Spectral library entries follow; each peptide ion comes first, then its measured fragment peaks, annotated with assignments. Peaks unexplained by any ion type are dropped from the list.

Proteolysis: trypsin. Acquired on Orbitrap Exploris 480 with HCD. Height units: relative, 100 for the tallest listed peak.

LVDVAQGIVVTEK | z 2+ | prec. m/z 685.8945
129.101	23	y1-H2O
130.086	6	y1-NH3
147.112	13	y1
171.112	7	internal VA
185.164	100	a2
187.107	27	internal VD-CO
200.102	5	internal AQ
213.159	41	b2
215.101	13	internal VD
258.145	5	y2-H2O
270.180	7	internal GIV
276.156	6	y2
286.139	11	internal DVA
299.169	7	internal VAQ
314.170	7	internal VDV
328.185	70	b3
370.207	6	internal AQGI
377.201	29	y3
385.208	6	internal VDVA
398.237	5	internal QGIV
414.198	5	internal DVAQ
427.253	8	b4
470.293	4	a5
476.270	26	y4
498.289	4	b5
575.335	24	y5
683.369	11	b7
688.422	9	y6
745.440	36	y7
855.489	4	y8-H2O
856.473	15	y8-NH3
873.500	23	y8
944.535	52	y9
1043.602	9	y10
1141.605	4	y11-NH3
1158.631	42	y11
Match probability: 99%